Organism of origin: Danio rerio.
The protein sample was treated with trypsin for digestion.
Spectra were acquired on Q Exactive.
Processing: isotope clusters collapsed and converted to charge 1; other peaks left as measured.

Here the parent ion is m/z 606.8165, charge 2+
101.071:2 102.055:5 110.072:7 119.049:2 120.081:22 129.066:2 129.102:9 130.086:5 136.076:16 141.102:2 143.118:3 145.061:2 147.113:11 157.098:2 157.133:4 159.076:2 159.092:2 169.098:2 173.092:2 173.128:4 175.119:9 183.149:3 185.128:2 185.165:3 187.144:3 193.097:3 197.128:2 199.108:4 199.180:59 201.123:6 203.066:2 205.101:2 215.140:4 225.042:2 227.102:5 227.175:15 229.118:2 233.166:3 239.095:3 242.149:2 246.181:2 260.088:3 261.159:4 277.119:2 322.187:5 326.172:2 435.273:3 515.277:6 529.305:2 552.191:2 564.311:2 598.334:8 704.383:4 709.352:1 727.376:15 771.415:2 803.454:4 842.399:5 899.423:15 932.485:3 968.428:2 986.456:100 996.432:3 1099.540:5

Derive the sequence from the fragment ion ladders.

The precursor, m/z 606.8165 with charge state 2+, has neutral mass 1211.618 Da.

Take water plus a proton (19.018) as the start and read the y series from the C-terminus:
y1 175.119: +156.101 = R
y2 322.187: +147.068 = F
y3 435.273: +113.086 = L/I
y4 598.334: +163.061 = Y
y5 727.376: +129.042 = E
y6 842.399: +115.023 = D
y7 899.423: +57.024 = G
y8 986.456: +87.033 = S
y9 1099.540: +113.084 = L/I
Last y -> MH+ (whole peptide): 113.09 = L/I

matched_peptide = LLSGDEYIFR; calculated_mass = 1211.619 Da. Caveat: nothing in these steps tells L from I.

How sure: high
Peak annotations: 175.119 y1, 322.187 y2, 435.273 y3, 598.334 y4, 727.376 y5, 842.399 y6, 899.423 y7, 986.456 y8, 1099.540 y9, 227.175 b2, 199.180 a2, 145.061 internal SG, 173.128 internal LS-CO, 201.123 internal LS, 233.166 internal IF-CO, 260.088 internal SGD, 261.159 internal IF, 102.055 Imm-E, 120.081 Imm-F, 136.076 Imm-Y